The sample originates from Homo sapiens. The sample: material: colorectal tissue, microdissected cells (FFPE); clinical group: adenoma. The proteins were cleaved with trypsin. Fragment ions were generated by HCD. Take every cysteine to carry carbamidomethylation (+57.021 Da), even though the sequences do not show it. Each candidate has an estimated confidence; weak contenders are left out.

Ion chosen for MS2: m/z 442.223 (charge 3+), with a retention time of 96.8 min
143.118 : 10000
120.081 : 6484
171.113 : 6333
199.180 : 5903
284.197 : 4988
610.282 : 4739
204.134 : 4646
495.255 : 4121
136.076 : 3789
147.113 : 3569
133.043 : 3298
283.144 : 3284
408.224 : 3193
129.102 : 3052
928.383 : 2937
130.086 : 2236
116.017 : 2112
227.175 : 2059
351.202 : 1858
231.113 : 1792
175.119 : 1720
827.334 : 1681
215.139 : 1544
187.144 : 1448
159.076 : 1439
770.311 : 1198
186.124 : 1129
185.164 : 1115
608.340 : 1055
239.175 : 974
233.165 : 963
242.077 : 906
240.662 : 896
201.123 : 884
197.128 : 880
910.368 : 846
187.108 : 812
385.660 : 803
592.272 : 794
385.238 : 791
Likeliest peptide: AVLITGCDSGFGK
Estimated confidence: 99%
Other possibilities: none
Modifications: only the fixed ones
Formula: C57H93N15O19S
Monoisotopic mass: 1323.6493 Da
Cleavages seen: 11 of 12
Organism: Homo sapiens
Observed mass: 1323.647 Da
Order taken from the database: A1-V2
Interpreted peaks: {"120.081": "imm. F", "129.102": "y(1)-H2O", "130.086": "y(1)-NH3", "133.043": "imm. C(cam)", "143.118": "a(2)", "147.113": "y(1)", "159.076": "int. TG", "171.113": "b(2)", "186.124": "y(2)-H2O", "187.108": "y(2)-NH3", "187.144": "int. IT-CO", "197.128": "int. IT-H2O", "199.180": "int. LI-CO", "204.134": "y(2)", "215.139": "int. IT", "227.175": "int. LI", "284.197": "b(3)", "351.202": "y(3)", "385.660": "y(7)(2+)", "408.224": "y(4)", "495.255": "y(5)", "592.272": "y(6)-H2O", "610.282": "y(6)", "770.311": "y(7)", "827.334": "y(8)", "910.368": "y(9)-H2O", "928.383": "y(9)"}